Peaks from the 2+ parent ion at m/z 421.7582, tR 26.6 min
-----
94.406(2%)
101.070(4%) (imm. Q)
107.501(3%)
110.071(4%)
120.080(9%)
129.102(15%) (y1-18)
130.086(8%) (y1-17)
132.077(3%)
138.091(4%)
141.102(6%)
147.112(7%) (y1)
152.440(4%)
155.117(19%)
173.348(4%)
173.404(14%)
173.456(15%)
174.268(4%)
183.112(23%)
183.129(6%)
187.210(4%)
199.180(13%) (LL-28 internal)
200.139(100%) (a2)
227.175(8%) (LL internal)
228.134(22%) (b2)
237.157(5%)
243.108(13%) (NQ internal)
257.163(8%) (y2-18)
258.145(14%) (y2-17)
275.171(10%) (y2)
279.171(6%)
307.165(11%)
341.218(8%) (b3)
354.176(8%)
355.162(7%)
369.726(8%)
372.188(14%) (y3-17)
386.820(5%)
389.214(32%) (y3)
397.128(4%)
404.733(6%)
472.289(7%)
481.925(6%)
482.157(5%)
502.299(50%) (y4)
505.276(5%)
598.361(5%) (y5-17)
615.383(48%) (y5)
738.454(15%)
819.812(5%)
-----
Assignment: NLLLNQK
Conf.: good
PTMs: none
Chemical formula: C37H67N11O11
Mass error: -0.4 ppm
Share of listed intensity explained: 63%
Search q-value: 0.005
Source protein: Enhancer of mRNA-decapping protein 1 (EDC1, P53080)
Position in protein: 122-128
Order not fixed by the main ion series: N1-L2

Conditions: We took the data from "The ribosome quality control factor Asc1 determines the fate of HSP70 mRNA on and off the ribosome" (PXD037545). The biological source of the sample is Saccharomyces cerevisiae. The study asks how the ribosome quality control factor Asc1 controls the fate of HSP70 mRNA, and which proteins interact with Asc1. FLAG-tagged Asc1 was immunoprecipitated from yeast grown under heat shock or basal conditions and the co-purifying proteins were identified by LC-MS/MS. Only one heat-shock immunoprecipitation run is in this dataset. Conditions of this sample: strain: BY4741; material: cell lysate; genotype: Asc1-3xFLAG tagged; treatment: heat shock 42°C; time: 1 h; medium: YPD; extract: anti-FLAG immunoprecipitation. Digestion enzyme: trypsin. Measurements were performed with Orbitrap Fusion as the instrument.